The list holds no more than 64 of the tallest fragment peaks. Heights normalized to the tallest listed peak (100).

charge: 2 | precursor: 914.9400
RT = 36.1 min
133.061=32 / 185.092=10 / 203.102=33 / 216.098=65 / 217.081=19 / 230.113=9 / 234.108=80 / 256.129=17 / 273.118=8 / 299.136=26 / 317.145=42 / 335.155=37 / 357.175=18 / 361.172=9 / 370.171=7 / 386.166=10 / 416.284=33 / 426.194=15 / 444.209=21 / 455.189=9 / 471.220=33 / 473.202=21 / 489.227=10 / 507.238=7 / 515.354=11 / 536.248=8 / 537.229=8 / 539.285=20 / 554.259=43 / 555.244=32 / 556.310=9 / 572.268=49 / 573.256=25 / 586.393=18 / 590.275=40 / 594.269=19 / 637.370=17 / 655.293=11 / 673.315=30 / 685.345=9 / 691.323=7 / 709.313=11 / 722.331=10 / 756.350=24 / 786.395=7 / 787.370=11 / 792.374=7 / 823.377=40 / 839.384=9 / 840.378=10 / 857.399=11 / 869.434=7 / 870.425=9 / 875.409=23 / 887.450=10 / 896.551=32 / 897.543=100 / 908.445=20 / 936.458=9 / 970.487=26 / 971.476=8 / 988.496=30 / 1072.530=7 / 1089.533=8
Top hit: TNTSSVTTTITQSTATTN
ID confidence: 99%
PTMs: none
Chemical formula: C72H125N21O34
Monoisotopic mass: 1827.8698 Da
Share of listed intensity explained: 52%
Source protein: E3 ubiquitin-protein ligase KCMF1 (KCMF1, Q9P0J7)
Taxon: Homo sapiens
Observed mass: 1827.865 Da
Residues whose order the peaks leave open: T1-N2, S4-V6, T14-A15
Fragment ions: 133.061 (y1), 185.092 (internal TT-H2O), 203.102 (internal TT), 216.098 (b2), 217.081 (y2-NH3), 230.113 (internal TQ), 234.108 (y2), 299.136 (b3-H2O), 317.145 (b3), 335.155 (y3), 361.172 (internal STAT), 386.166 (b4-H2O), 473.202 (b5-H2O), 489.227 (y5-H2O), 507.238 (y5), 572.268 (b6-H2O), 573.256 (b6-NH3), 590.275 (b6), 594.269 (y6), 673.315 (b7-H2O), 691.323 (b7), 722.331 (y7), 792.374 (b8), 823.377 (y8), 875.409 (b9-H2O), 936.458 (y9), 988.496 (b10-H2O), 1089.533 (b11-H2O)

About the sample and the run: The sample material stems from Homo sapiens. Fragmentation mode: HCD.